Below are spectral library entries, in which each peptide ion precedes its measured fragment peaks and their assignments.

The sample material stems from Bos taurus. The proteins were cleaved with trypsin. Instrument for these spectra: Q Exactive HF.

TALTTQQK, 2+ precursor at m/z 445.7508
73.047 4
74.061 21 a1
84.045 6 immonium Q-NH3
84.081 10 immonium K-NH3
86.097 60 immonium L/I
91.058 4
101.071 14 immonium Q
120.081 4
129.066 3
129.102 17 y1-H2O
145.097 100 a2
147.113 7 y1
157.134 4
167.056 4
173.092 83 b2
173.128 8
175.119 23
187.145 5 internal-LT-CO
201.124 3
212.961 5
215.139 8 internal-LT
241.154 3
254.150 6
257.161 4 y2-H2O
258.145 6 y2-NH3
271.177 7
275.171 8 y2
286.176 3 b3
341.698 3
359.028 23
385.220 5 y3-H2O
386.214 7
403.231 3 y3
428.265 9
429.246 8
504.278 17 y4
605.325 36 y5
615.306 3
718.408 28 y6
789.442 3 y7
Reliability: 0.99

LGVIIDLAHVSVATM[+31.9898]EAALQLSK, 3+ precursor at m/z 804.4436
171.112 35 b2
175.119 21
183.149 38
185.164 28
201.123 23 internal-LS
211.144 25
225.159 22
226.118 31
234.145 30 y2
242.149 24 internal-LQ
244.165 23
270.180 100 b3
270.697 18
347.230 20 y3
355.271 34 a4
357.249 28
383.263 18 b4
475.287 27 y4
550.299 21
588.369 37 y5
659.405 33 y6
730.443 44 y7
747.960 19
809.410 21
859.480 22 y8
870.434 19
958.488 19 y18++
1015.541 44
1016.027 23
1022.527 27 y9
1071.562 25 y20++
1123.563 32 y10
1150.125 22
1194.596 40 y11
1195.583 27
1250.766 29
1251.772 31
1294.651 18
1380.689 48 y13
1480.748 26
Reliability: 0.90

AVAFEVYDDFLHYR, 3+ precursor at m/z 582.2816
120.081 63 immonium F
129.102 21
130.086 7
136.076 39 immonium Y
143.118 100 a2
147.113 8
171.113 59 b2
173.129 7
175.119 18 y1
183.113 10
191.118 40 internal-AF-CO
201.123 23 internal-EV-CO
215.139 9
219.113 41 internal-AF
229.118 10 internal-EV
235.143 14 internal-VY-CO
242.149 23 b3
249.122 9 internal-FE-CO
263.138 9 internal-VY
277.117 27 internal-FE
303.565 9
338.183 19 y2
348.156 27 internal-AFE
376.185 8 internal-FEV
384.175 9
394.124 8 internal-YDD
447.224 8 internal-VAFE
475.241 24 y3
483.237 6
564.753 17 y8++
569.303 7
588.322 15 y4
614.292 13 y9++
669.805 9 y10-H2O++
682.385 13
735.394 16 y5
850.418 19 y6
965.447 35 y7
1128.509 59 y8
1227.577 14 y9
Reliability: 0.99